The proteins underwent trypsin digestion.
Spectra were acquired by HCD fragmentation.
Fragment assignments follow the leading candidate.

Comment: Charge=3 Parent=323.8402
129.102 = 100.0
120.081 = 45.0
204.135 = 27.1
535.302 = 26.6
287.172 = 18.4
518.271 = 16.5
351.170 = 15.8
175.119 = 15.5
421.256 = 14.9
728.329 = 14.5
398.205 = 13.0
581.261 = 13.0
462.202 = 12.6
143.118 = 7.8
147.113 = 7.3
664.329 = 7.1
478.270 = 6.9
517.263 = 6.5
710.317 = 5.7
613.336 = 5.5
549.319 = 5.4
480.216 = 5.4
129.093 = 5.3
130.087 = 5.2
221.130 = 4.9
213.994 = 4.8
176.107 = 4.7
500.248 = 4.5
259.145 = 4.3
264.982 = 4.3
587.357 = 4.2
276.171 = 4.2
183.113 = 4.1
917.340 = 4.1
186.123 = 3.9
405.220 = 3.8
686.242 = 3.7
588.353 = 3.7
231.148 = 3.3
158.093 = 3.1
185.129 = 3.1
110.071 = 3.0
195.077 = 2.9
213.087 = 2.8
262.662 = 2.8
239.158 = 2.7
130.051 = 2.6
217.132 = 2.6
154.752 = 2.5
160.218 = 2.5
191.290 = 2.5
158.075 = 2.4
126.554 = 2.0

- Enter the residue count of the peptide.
  Residues: 8.

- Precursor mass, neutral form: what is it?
  968.499 Da, the result of (m/z minus 1.00728) times 3.

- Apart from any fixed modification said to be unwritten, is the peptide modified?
  Yes. The peptide carries the following: oxidation on M6.

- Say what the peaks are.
  y(1) +K (147.113); y(2) +G (204.135); y(3) +M[Oxidation] (351.170); y(4) +E (480.216); y(5) +T (581.261); y(6) +F (728.329); y(1)-H2O (129.102); y(1)-NH3 (130.087); y(3)-CH4SO (287.172); y(4)-H2O (462.202); y(5)-CH4SO (517.263); y(6)-CH4SO (664.329); y(6)-H2O (710.317); b(3)-H2O++ (186.123); immonium F (120.081)

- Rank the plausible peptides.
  {"LKFTEM[Oxidation]GK": "99%"}

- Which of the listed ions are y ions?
  y1, y2, y3, y4, y5 and y6.